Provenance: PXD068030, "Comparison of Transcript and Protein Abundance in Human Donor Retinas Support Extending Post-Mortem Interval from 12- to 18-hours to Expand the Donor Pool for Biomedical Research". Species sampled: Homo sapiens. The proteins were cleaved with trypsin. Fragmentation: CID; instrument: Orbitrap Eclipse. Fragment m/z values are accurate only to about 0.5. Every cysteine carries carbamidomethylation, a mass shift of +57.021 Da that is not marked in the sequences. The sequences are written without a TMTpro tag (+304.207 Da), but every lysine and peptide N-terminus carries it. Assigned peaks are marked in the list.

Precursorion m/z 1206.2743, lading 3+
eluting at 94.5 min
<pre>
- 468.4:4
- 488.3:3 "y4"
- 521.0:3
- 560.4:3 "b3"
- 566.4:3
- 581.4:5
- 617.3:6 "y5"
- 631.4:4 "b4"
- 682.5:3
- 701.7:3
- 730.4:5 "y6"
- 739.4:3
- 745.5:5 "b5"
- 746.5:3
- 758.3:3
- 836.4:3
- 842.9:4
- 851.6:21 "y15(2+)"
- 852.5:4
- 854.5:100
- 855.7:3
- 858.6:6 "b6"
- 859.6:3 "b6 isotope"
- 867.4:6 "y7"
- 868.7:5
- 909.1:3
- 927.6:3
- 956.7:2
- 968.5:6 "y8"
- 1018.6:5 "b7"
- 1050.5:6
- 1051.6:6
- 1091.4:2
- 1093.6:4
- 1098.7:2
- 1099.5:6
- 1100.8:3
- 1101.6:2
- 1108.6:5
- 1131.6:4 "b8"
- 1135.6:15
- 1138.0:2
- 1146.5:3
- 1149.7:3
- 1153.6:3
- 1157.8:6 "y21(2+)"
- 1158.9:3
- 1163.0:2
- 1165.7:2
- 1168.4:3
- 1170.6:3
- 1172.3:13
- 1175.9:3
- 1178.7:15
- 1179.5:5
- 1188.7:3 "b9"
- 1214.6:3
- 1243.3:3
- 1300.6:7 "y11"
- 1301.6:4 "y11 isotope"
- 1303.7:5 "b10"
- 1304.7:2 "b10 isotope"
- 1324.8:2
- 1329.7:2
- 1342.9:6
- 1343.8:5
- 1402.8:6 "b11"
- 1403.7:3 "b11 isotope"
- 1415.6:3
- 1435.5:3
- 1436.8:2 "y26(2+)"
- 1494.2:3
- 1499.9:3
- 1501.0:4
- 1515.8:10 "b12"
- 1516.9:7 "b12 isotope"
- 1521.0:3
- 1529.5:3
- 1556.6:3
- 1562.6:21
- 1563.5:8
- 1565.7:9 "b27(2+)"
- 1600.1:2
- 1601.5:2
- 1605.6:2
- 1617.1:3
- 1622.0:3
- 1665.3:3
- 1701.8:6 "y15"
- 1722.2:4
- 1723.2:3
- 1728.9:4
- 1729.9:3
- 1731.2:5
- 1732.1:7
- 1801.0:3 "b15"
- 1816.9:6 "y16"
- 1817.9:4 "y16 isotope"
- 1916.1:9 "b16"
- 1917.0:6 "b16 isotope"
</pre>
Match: AALANLCIGDVITAIDGENTSNMTHLEAQNR
Estimated probability: 0.99
Runners-up: none
Monoisotopic mass: 3615.7946 Da
Bonds covered: 18 of 30
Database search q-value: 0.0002
Protein match: PDZ and LIM domain protein 1 (PDLIM1, O00151)
Position in protein: 39-69
Observed mass: 3615.801 Da
Residues whose order the peaks leave open: A1-L3, T13-I15, G17-T20, S21-M23, A28-R31